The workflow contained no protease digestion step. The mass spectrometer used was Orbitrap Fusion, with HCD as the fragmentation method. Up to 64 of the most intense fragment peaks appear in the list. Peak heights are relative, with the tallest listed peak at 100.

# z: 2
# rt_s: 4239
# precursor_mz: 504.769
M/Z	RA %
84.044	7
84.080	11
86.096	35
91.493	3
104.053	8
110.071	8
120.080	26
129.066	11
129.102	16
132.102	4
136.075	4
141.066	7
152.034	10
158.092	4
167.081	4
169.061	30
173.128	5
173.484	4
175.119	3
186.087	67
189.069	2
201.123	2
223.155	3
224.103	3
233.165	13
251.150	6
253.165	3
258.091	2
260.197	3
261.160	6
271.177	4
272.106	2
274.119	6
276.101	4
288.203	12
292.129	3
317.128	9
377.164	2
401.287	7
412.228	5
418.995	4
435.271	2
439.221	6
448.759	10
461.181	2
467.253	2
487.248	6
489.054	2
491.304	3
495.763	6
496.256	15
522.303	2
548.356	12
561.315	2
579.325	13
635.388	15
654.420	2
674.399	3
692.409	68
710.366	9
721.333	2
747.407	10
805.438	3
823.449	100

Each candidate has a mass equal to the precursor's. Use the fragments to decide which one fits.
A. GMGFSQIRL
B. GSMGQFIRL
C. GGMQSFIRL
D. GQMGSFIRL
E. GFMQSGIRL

D. Count of matched b and y ions: 6 for A, 8 for B, 8 for C, 13 for D and 5 for E.

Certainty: very strong
Marked peaks: 132.10: y1, 288.20: y2, 401.29: y3, 548.36: y4, 635.39: y5, 692.41: y6, 823.45: y7, 412.23: y7++, 186.09: b2, 317.13: b3, 461.18: b5, 721.33: b7, 439.22: b8++, 271.18: y2-NH3, 674.40: y6-H2O, 805.44: y7-H2O, 467.25: y8-H2O++, 169.06: b2-NH3, 158.09: a2, 495.76: prec-H2O++, 496.26: prec-NH3++, 189.07: MG internal, 233.17: FI-CO internal, 258.09: MGS-H2O internal, 261.16: FI internal, 274.12: GSF-H2O internal, 276.10: MGS internal, 292.13: GSF internal, 84.04: imm Q-NH3, 86.10: imm L/I, 104.05: imm M, 120.08: imm F